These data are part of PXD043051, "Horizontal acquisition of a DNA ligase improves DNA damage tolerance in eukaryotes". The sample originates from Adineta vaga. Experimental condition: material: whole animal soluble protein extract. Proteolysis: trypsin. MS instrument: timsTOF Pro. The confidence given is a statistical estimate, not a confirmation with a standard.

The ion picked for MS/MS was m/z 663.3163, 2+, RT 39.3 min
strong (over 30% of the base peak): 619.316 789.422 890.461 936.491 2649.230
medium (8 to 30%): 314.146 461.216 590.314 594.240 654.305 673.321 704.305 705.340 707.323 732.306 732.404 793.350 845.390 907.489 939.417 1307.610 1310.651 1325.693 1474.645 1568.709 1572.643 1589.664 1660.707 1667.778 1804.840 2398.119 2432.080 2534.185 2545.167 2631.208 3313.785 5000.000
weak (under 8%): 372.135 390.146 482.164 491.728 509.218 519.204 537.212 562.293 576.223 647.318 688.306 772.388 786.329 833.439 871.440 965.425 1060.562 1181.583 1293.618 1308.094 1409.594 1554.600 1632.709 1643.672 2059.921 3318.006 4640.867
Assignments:
m/z 562.293: y5
m/z 619.316: y6
m/z 732.404: y7
m/z 789.422: y8
m/z 936.491: y9
m/z 1181.583: y12
m/z 390.146: b5
m/z 537.212: b6
m/z 594.240: b7
m/z 707.323: b8
m/z 772.388: y8-NH3
m/z 372.135: b5-H2O
m/z 519.204: b6-H2O
m/z 576.223: b7-H2O
m/z 509.218: a6
m/z 654.305: parent-H2O^2
Rank 1: GSGGMFGIGNTTAR
Estimated confidence: 90%
Could also be: none
Mods: none
Calculated mass: 1324.6194 Da
Share of listed intensity explained: 35%
Backbone bonds with an ion: 6 of 13
Observed mass: 1324.618 Da
Order not fixed by the main ion series: G1-S2, G3-M5, N10-R14